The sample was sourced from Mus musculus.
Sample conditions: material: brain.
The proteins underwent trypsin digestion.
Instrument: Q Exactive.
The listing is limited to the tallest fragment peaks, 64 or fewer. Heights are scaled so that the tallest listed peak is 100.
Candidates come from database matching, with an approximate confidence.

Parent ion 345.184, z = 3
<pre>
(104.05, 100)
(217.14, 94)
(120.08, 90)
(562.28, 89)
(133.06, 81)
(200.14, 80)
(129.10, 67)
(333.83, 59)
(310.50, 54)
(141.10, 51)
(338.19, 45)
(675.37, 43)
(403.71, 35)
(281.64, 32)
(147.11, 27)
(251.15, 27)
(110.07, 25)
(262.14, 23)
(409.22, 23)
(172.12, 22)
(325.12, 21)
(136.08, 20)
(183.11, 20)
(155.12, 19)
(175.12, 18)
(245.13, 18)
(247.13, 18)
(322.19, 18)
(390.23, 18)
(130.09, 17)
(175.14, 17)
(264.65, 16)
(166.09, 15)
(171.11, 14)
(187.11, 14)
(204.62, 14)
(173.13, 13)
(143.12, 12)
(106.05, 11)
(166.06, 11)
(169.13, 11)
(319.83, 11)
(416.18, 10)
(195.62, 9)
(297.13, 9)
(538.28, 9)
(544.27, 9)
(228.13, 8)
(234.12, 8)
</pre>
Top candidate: NIMLGDKDK, 0.99
Mods: none
Chemical formula: C43H76N12O15S
Theoretical neutral mass: 1032.5274 Da
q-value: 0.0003
Taxon: Mus musculus
Measured neutral mass: 1032.530 Da
Interpreted peaks: 104.05 M immonium, 129.10 y1-H2O, 130.09 y1-NH3, 147.11 y1, 187.11 y3-NH3(2+), 195.62 y3(2+), 200.14 a2, 228.13 b2, 262.14 y2, 281.64 y5(2+), 338.19 y6(2+), 390.23 y3, 403.71 y7(2+), 416.18 int(GDKD), 544.27 y5-H2O, 562.28 y5, 675.37 y6